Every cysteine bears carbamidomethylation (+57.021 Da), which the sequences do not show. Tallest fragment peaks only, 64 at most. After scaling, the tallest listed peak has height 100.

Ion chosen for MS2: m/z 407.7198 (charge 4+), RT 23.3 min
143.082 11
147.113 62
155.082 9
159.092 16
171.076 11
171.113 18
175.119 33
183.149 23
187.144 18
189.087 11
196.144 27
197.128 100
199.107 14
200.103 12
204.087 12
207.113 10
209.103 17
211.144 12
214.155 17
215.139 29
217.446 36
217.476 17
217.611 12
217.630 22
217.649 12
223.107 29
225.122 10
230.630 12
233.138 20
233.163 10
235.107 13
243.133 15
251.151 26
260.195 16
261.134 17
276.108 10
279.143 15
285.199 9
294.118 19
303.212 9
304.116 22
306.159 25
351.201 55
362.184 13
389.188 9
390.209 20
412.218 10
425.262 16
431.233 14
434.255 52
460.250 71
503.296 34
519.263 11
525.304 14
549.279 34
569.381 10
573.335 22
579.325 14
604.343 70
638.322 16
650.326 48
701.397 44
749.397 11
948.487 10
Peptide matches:
1. QISTLHAQVTDMRK: 99%
Molecular formula: C68H118N22O22S; Theoretical neutral mass: 1626.8512 Da; Share of listed intensity explained: 25%; Bond coverage: 7 of 13; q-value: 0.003; Precursor neutral mass: 1626.850 Da; Residues the ladder does not order: Q1-H6, A7-Q8
Matched peaks:
- 147.11: y_1+
- 214.16: a_2+
- 217.45: y_5+++
- 217.63: y_3++
- 225.12: b_2-NH3+
- 285.20: y_2-H2O+
- 303.21: y_2+
- 412.22: b_4-H2O+
- 431.23: b_8-H2O++
- 434.26: y_3+
- 525.30: b_5-H2O+
- 549.28: y_4+
- 650.33: y_5+
- 749.40: y_6+
- 948.49: y_8+

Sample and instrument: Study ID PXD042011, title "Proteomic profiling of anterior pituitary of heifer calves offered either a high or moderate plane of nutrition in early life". The sample under study is from Bos taurus. Experimental condition: material: anterior pituitary; time: 21 weeks of age. Protease: trypsin. The instrument in this experiment was Q Exactive HF; ions were fragmented by HCD.